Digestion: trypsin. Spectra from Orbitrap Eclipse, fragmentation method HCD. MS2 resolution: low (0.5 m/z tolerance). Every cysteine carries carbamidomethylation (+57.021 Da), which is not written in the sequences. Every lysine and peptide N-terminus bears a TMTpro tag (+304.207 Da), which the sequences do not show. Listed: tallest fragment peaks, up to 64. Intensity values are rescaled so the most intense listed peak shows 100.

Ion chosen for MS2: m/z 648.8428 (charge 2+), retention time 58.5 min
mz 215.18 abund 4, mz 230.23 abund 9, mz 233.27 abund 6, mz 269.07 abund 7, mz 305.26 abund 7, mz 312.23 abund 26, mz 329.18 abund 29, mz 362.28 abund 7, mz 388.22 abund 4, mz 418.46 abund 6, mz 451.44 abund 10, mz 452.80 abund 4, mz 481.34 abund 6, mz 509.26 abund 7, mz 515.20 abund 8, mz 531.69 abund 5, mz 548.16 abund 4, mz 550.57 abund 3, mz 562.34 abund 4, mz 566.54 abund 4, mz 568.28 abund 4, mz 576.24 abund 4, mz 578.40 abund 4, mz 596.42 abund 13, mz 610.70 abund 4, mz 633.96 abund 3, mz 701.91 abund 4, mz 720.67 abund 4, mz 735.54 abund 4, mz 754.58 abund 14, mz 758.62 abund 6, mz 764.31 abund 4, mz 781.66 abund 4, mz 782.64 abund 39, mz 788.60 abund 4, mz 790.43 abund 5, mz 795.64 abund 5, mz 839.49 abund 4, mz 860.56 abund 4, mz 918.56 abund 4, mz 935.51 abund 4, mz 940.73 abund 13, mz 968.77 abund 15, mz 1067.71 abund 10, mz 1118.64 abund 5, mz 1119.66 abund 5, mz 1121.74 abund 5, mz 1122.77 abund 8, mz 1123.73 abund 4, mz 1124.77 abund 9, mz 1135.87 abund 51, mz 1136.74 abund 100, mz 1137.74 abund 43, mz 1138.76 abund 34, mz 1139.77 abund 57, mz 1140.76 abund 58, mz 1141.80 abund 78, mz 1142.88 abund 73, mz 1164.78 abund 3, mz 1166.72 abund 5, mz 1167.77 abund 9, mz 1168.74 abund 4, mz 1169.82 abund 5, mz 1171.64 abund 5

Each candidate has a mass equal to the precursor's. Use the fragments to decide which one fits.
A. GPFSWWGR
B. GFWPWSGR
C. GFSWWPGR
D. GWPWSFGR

(C)

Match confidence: 99%
Peak labels: y3+ = 329.18; y4+ = 515.20; y6+ = 788.60; y7+ = 935.51; b1+ = 362.28; b2+ = 509.26; b3+ = 596.42; b4+ = 782.64; b5+ = 968.77; b7+ = 1122.77; y2-NH3+ = 215.18; y3-NH3+ = 312.23; y7-NH3+ = 918.56; b3-H2O+ = 578.40; a2+ = 481.34; a3+ = 568.28; a4+ = 754.58; b7+ iso1 = 1123.73